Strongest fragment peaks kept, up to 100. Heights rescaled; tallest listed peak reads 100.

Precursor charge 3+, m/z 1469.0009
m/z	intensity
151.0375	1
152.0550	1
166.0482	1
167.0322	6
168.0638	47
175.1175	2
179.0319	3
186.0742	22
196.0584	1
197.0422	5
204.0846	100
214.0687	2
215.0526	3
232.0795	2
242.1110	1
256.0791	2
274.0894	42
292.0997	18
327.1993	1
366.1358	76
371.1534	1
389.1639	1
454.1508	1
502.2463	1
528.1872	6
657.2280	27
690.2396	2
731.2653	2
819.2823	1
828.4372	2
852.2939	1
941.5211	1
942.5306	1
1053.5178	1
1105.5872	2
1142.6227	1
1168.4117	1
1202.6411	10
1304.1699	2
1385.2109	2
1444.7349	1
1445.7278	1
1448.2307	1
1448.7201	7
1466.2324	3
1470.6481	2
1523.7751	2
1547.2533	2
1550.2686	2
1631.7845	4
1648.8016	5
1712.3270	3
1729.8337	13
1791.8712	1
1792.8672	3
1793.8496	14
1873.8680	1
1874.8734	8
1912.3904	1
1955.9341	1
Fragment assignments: -
Match: none found

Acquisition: The protein sample was treated with trypsin for digestion. Ions fragmented via HCD.